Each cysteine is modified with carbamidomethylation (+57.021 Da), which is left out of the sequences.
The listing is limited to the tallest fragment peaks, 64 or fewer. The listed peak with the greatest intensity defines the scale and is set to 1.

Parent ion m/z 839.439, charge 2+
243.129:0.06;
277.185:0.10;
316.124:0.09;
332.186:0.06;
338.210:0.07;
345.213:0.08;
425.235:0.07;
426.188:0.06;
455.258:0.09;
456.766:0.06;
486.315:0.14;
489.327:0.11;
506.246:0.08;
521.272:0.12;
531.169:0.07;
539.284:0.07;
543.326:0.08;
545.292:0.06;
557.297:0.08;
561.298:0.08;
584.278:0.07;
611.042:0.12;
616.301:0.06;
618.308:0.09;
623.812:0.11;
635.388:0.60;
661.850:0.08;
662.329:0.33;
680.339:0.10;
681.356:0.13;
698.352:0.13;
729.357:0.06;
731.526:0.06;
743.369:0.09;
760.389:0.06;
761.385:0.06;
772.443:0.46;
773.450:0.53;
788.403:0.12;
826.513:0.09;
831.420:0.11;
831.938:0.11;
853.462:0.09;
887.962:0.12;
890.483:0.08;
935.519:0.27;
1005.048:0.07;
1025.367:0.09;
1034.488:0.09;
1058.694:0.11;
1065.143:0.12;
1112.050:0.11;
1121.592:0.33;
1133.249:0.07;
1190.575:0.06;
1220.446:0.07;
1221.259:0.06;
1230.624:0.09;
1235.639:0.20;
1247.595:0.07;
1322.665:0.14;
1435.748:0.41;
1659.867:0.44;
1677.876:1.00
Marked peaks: y5 635.388, y6 +H 772.443, y7 +Y 935.519, y8 +W 1121.592, y8^2+ 561.298, y9 +N 1235.639, y9^2+ 618.308, y10 +S 1322.665, y11 +L 1435.748, b2 +EL 243.129, b5 +LSN 557.297, b6 +W 743.369, b9 +YHF 1190.575, b3-18 338.210, b4-18 425.235, b5-18 539.284, p 1677.876
Best hit: ELLSNWYHFLVTR
Est. probability: 0.99
Modifications: none | Molecular formula: C80H116N20O20 | Calculated mass: 1676.8675 Da | Explained intensity: 44% | Bond coverage: 8 of 12 | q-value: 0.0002 | From protein: Nuclear pore complex protein Nup85 (NUP85, Q9BW27) | Location: 299-311 | Taxon: Homo sapiens

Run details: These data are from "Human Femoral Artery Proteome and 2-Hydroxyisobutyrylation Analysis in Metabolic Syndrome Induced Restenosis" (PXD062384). The analysed material came from Homo sapiens. Peptides were generated by digestion with trypsin. Measurements were performed with timsTOF Pro as the instrument. Charge deconvolution was applied to those fragments whose charge was readable.